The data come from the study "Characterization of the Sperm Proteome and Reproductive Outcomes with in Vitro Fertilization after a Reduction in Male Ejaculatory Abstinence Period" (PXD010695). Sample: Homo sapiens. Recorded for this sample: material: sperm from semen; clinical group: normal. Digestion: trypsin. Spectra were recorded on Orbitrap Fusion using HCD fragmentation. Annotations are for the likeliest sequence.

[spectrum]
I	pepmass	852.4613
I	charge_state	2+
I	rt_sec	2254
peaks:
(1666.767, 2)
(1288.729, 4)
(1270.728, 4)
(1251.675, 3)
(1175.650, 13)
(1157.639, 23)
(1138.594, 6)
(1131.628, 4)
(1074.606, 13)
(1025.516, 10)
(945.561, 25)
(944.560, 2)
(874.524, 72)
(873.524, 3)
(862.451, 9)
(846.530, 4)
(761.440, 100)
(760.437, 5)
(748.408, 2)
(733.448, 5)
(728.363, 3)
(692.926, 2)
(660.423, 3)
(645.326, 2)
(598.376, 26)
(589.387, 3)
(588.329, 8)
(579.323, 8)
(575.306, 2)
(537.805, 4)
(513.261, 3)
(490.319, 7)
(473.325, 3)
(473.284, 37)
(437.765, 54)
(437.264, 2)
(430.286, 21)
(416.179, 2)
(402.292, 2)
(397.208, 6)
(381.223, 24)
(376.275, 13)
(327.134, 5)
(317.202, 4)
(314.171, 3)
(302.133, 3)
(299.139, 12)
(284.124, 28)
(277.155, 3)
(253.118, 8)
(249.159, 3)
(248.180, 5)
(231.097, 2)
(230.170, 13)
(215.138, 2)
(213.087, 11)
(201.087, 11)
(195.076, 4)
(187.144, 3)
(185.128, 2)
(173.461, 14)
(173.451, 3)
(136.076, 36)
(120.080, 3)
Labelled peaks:
m/z 253.118: y2
m/z 416.179: y3
m/z 317.202: b1
m/z 430.286: b2
m/z 598.376: b4
m/z 761.440: b5
m/z 874.524: b6
m/z 945.561: b7
m/z 1074.606: b8
m/z 1175.650: b9
m/z 1288.729: b10
m/z 1157.639: b9-H2O
m/z 1270.728: b10-H2O
m/z 402.292: a2
m/z 733.448: a5
m/z 846.530: a6
m/z 185.128: int. LA
m/z 187.144: int. TL-CO
m/z 201.087: int. AE
m/z 213.087: int. ET-H2O
m/z 215.138: int. TL
m/z 231.097: int. ET
m/z 249.159: int. YL-CO
m/z 277.155: int. YL
m/z 284.124: int. AET-H2O
m/z 299.139: int. YY-CO
m/z 302.133: int. AET
m/z 314.171: int. LAE
m/z 327.134: int. YY
m/z 645.326: int. PAYLAE
m/z 136.076: immonium Y
m/z 230.170: cleaved tag
Possible identities:
#1 [TMT6plex]-SIPAYLAETLYYA | 0.99
Modifications: a TMT 6/10/11-plex tag on the N-terminus
Elemental formula: C79[13C]4H123N14[15N]O23
Monoisotopic mass: 1702.9021 Da
Precursor error: +3.5 ppm
Matched intensity: 64%
Bonds covered: 10 of 12
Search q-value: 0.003
Protein match: Annexin A5 (ANXA5, P08758)
Protein positions: 246-258
Neutral mass: 1702.908 Da
Specificity: one end was not made by the enzyme